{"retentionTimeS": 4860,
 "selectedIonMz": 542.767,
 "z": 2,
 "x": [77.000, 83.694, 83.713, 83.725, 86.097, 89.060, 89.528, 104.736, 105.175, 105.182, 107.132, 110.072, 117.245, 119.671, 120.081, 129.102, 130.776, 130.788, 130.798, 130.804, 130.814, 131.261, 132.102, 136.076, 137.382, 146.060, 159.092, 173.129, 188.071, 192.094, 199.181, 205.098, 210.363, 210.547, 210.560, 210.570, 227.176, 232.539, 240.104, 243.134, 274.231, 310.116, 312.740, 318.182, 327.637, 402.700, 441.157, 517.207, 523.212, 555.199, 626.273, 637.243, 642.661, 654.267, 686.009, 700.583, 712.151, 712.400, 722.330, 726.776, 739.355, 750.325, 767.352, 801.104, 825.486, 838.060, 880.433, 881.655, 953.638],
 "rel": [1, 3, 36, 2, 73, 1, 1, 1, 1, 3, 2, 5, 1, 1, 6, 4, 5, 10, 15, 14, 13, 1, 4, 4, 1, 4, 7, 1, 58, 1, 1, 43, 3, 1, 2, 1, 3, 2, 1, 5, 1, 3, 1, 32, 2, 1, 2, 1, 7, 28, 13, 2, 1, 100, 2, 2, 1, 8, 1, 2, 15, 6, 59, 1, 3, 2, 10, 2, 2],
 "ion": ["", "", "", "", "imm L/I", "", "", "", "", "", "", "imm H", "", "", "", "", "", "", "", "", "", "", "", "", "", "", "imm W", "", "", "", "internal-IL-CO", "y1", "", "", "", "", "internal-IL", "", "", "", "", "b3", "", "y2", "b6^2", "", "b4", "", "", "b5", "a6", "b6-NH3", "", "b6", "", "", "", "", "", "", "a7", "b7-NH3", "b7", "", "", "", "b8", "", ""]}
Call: HGDMNVILW
Match probability: 0.99
Mods: none
Formula: C49H73N13O13S
Share of listed intensity explained: 62%
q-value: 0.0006
Organism: Homo sapiens
Precursor neutral mass: 1083.519 Da

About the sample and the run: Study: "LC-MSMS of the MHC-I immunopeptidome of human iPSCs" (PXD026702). Sample species: Homo sapiens. The sample: strain: Fibro-iPSC; material: cells; treatment: interferon gamma; dose: 40 ng/mL; time: 72 hours; extract: MHC class I immunoprecipitation (W6/32). No enzymatic digestion preceded the measurement of these peptides. The peptides were measured on Q Exactive HF.